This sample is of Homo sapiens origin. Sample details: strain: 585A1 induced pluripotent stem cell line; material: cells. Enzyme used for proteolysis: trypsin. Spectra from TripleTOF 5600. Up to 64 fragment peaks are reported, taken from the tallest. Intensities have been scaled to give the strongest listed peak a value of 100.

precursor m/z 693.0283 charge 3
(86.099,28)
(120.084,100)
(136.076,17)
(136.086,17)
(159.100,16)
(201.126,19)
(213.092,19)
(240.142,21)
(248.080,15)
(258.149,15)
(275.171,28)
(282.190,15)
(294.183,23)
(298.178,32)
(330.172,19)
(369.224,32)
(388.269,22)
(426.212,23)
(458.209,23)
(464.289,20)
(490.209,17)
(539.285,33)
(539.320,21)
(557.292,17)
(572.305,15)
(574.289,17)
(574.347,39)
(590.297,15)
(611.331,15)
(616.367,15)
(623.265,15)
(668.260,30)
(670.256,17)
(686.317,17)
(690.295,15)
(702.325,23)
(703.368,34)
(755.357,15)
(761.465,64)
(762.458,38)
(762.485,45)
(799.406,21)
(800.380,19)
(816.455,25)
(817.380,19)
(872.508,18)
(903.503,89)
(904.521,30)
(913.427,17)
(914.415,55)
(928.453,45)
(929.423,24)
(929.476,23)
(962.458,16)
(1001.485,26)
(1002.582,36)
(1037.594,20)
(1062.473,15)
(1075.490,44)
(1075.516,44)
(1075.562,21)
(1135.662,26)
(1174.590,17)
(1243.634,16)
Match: LPAGAEPYEFVSLEWLQK
P(correct): 0.90
Modified residues: none; Theoretical neutral mass: 2076.0568 Da; Precursor mass error: +3.0 ppm; Matched intensity: 35%; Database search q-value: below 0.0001; Organism: Homo sapiens; Neutral mass: 2076.063 Da; Order taken from the database: L1-E6, P7-Y8, W15-L16, Q17-K18
Annotated peaks: {"275.17": "y2 +QK", "574.35": "y4 +WL", "703.37": "y5 +E", "816.46": "y6 +L", "903.50": "y7 +S", "1002.58": "y8 +V", "539.29": "b6", "799.41": "b8 +PY", "928.45": "b9 +E", "1075.52": "b10 +F", "1174.59": "b11 +V", "258.15": "y2-NH3", "1243.63": "b12-H2O", "86.10": "immonium L/I", "120.08": "immonium F", "136.08": "immonium Y"}